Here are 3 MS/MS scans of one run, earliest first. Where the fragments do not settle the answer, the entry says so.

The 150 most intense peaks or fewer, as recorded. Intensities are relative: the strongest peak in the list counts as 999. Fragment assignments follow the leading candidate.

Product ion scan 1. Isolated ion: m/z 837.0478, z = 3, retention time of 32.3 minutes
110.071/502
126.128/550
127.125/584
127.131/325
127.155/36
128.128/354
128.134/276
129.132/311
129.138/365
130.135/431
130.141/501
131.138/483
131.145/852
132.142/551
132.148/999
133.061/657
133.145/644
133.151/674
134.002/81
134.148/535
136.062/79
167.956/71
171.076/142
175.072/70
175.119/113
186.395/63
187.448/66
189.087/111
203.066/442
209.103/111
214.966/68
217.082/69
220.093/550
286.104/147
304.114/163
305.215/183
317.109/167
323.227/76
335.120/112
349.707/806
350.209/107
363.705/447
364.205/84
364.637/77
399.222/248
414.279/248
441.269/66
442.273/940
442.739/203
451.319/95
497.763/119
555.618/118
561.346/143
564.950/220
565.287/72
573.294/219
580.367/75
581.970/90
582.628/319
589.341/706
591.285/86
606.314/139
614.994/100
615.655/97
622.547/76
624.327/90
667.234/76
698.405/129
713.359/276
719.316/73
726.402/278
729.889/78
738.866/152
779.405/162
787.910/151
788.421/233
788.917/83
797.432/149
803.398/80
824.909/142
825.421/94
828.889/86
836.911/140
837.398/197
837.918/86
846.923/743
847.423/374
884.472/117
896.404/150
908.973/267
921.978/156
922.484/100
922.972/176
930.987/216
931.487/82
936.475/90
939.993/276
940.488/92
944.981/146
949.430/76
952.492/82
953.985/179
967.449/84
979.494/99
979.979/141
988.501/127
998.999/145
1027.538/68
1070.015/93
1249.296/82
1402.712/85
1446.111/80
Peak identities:
ion	m/z
immonium H	110.07
reporter	126.13
reporter	127.13
reporter	127.13
reporter	128.13
reporter	128.13
reporter	129.13
reporter	129.14
reporter	130.14
reporter	130.14
reporter	131.14
reporter	131.15
reporter	132.14
reporter	132.15
reporter	133.15
reporter	133.15
reporter	134.15
int(ST-H2O)	171.08
int(ST)	189.09
y2-NH3	203.07
int(HA)	209.10
int(TD)	217.08
y2	220.09
int(STD-H2O)	286.10
int(STD)	304.11
whole tag	305.22
y3-H2O	317.11
y3	335.12
b3^2	363.71
b3^2 M+1	364.21
b4^2	399.22
a1	414.28
b1	442.27
b5^2	442.74
b6-H2O^2	497.76
a2	561.35
b2	589.34
a3	698.41
b9^2	713.36
y7	719.32
b3	726.40
b4	797.43
b11-H2O^2	803.40
b12-H3PO4^2	846.92
b12-H3PO4^2 M+1	847.42
b5	884.47
b14-H3PO4^2	944.98
b15-H3PO4^2	988.50
Leading candidate: [TMTpro]-HFHASQC[Carbamidomethyl]PRPTS[Phospho]PVSTDSN (confidence 0.75); alternatively [TMTpro]-HFHASQC[Carbamidomethyl]PRPT[Phospho]SPVSTDSN (confidence 0.20)
Localization is not certain.

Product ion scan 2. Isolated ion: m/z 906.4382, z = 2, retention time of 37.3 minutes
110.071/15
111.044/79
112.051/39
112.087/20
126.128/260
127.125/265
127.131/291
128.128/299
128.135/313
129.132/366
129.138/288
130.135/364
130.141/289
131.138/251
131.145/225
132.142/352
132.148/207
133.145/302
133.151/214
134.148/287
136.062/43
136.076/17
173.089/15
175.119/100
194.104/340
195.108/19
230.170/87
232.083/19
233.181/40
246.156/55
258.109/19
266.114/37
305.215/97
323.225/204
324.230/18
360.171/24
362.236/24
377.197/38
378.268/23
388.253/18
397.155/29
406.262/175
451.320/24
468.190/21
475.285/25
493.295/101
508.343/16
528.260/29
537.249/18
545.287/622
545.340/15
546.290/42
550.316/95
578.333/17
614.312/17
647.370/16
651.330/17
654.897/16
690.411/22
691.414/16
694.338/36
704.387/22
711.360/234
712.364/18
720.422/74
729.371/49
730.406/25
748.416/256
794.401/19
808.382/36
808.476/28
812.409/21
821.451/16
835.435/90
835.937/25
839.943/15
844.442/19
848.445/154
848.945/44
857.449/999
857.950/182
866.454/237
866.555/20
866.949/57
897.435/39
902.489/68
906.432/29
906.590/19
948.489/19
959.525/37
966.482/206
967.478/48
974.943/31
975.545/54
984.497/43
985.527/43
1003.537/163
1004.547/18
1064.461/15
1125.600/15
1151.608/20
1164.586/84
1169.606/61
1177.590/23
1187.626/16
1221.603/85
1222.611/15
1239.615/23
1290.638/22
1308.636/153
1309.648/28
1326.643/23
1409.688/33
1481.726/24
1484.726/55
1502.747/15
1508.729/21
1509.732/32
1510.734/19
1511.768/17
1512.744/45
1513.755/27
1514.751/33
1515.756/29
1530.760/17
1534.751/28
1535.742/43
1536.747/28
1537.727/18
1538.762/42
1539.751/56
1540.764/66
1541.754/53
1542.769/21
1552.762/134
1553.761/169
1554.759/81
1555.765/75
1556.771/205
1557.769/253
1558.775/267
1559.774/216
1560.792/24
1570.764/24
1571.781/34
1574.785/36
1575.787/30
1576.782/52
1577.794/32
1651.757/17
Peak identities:
ion	m/z
immonium R-NH3	112.09
reporter	126.13
reporter	127.13
reporter	127.13
reporter	128.13
reporter	128.14
reporter	129.13
reporter	129.14
reporter	130.14
reporter	130.14
reporter	131.14
reporter	131.15
reporter	132.14
reporter	132.15
reporter	133.15
reporter	133.15
reporter	134.15
y1	175.12
y2	246.16
whole tag	305.22
y3-NH3	360.17
y3	377.20
a1	378.27
b1	406.26
b2-H2O	475.29
b2	493.30
y5-NH3	528.26
y5	545.29
y5 M+1	546.29
b3	550.32
y6-H3PO4	614.31
b4	647.37
y7-H3PO4	711.36
y7-H3PO4 M+1	712.36
a5	720.42
b5-H2O	730.41
b5	748.42
y8-H3PO4	812.41
prec-H3PO4^2	857.45
prec-H3PO4^2 M+1	857.95
prec-H2O^2	897.44
b7	902.49
prec^2	906.43
y10-H3PO4	966.48
y10-H3PO4 M+1	967.48
a8	975.55
b8-H2O	985.53
b8	1003.54
b8 M+1	1004.55
y10	1064.46
y12-H3PO4	1164.59
b10-H3PO4	1169.61
y13-H3PO4	1221.60
y13-H3PO4 M+1	1222.61
y14-H3PO4	1308.64
y14-H3PO4 M+1	1309.65
Leading candidate: [TMTpro]-TSGPTPGTPS[Phospho]PAMAR (confidence 0.98)
Calculated mass: 1810.8609 Da
Cleavages seen: 11 of 14
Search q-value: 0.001
Stretches of unproven order: P6-G7, P9-S10, P11-A12

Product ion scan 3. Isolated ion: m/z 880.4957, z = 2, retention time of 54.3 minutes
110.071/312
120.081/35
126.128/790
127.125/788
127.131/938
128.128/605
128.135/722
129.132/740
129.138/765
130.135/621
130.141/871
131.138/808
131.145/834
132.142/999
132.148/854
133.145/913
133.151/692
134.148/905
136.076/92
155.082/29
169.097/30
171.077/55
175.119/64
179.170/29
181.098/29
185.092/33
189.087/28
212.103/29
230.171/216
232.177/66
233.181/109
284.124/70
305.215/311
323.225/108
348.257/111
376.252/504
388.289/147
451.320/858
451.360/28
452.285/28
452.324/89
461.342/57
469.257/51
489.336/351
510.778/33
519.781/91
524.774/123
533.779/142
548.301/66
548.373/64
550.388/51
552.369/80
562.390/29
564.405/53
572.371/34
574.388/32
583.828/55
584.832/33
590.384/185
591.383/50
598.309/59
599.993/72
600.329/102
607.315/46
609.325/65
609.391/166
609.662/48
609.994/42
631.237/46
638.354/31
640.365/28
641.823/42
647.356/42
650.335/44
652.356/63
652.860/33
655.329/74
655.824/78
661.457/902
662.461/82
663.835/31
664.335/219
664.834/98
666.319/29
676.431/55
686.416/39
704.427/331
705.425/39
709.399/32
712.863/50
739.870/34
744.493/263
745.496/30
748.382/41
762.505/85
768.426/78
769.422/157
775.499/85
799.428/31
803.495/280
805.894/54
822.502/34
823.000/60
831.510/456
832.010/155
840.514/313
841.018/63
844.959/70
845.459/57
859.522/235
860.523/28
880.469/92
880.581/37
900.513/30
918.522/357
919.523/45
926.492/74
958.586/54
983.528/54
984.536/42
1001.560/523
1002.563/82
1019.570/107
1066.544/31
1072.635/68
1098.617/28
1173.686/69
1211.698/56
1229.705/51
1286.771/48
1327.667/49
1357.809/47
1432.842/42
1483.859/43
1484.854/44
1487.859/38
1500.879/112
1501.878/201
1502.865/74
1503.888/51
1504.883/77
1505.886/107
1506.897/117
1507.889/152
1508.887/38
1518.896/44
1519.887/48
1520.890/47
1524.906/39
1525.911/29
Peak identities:
ion	m/z
reporter	126.13
reporter	127.13
reporter	127.13
reporter	128.13
reporter	128.14
reporter	129.13
reporter	129.14
reporter	130.14
reporter	130.14
reporter	131.14
reporter	131.15
reporter	132.14
reporter	132.15
reporter	133.15
reporter	133.15
reporter	134.15
whole tag	305.22
a1	348.26
b1	376.25
y1	451.32
y1 M+1	452.32
a2	461.34
b2	489.34
y6-H2O^2	519.78
a3	562.39
y2	564.41
b3-H2O	572.37
b3	590.38
b3 M+1	591.38
y3	661.46
y3 M+1	662.46
a4	676.43
b4-H2O	686.42
b4	704.43
b4 M+1	705.43
y4-H3PO4	744.49
y4-H3PO4 M+1	745.50
a5	775.50
b5	803.50
prec-H3PO4^2	831.51
prec-H3PO4^2 M+1	832.01
y5-H3PO4	859.52
y5-H3PO4 M+1	860.52
b6-H2O	900.51
b6	918.52
b6 M+1	919.52
y6-H3PO4	958.59
b7-H3PO4	1001.56
b7-H3PO4 M+1	1002.56
y7-H3PO4	1072.64
b8-H3PO4	1098.62
y8-H3PO4	1173.69
b9-H3PO4	1211.70
y9-H3PO4	1286.77
Leading candidate: [TMTpro]-ALTNVDT[Phospho]PLK[TMTpro] (confidence 0.99)
Calculated mass: 1758.9778 Da
Cleavages seen: 9 of 9
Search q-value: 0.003
Stretches of unproven order: none

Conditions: Source species: Homo sapiens. The study asks how 3D spheroid culture, which mimics malignant peritoneal effusion, changes the proteome and phosphoproteome of high grade endometrial carcinoma cells, and whether the kinase MAPK14 (p38a) is needed for these changes. Wild type and MAPK14 knockout HEC-50B cells were grown as 2D monolayers or 3D spheroids for 12 days in biological triplicate, then TMTpro 16plex labelled and pooled. These runs are the phosphopeptide-enriched fractions of the pooled plex. CSK lysis, reduction/alkylation, LysC/trypsin digestion, TMTpro 16plex labelling, pooling, high pH reversed-phase fractionation, Fe-NTA phosphopeptide enrichment; nanoLC on Aurora C18, 100 min gradient, Orbitrap Exploris 480 turboTMTpro, HCD. Sample details: strain: HEC-50B; material: cells; time: 12 days culture; extract: phosphopeptides (Fe-NTA enrichment); mixed conditions: wild type and MAPK14 knockout, 2D monolayer and 3D spheroid; fraction: 3. The proteins underwent trypsin digestion. These are HCD spectra acquired on Orbitrap Exploris 480.